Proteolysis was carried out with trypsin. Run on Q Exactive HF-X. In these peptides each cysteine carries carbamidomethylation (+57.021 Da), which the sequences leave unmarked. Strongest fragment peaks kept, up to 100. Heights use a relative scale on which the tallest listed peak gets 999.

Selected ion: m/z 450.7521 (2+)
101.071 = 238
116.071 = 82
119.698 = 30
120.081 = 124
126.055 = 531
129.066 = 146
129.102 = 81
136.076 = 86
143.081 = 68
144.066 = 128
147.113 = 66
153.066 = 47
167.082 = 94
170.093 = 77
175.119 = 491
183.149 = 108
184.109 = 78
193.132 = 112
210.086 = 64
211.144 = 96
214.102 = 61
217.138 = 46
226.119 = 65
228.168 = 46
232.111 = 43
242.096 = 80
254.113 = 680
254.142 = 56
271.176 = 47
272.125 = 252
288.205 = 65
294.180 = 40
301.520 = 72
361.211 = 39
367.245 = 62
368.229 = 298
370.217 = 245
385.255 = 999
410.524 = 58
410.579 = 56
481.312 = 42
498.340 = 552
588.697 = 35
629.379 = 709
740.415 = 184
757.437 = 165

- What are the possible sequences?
  (ac)-TQMLPIR
ID confidence: 99%

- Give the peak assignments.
  y3 = 385.255, y5 = 629.379, b2-H2O = 254.113, y4 = 498.340, y1 = 175.119, y3-NH3 = 368.229, b2 = 272.125, imm. Q = 101.071, y6-NH3 = 740.415, y6 = 757.437, b1 = 144.066, internal LP-CO = 183.149, internal LP = 211.144, a1 = 116.071, y2 = 288.205, y3-H2O = 367.245, y2-NH3 = 271.176, y4-NH3 = 481.312

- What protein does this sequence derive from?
  Clathrin heavy chain linker core motif domain-containing protein (DPMN_010658, A0A9D4N2N6, Dreissena polymorpha), residues 2 to 8.

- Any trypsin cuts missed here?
  Missed sites: 0.

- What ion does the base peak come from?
  At m/z 385.255 the ion is y3, which denotes the last 3 residues (PIR), charge 1+.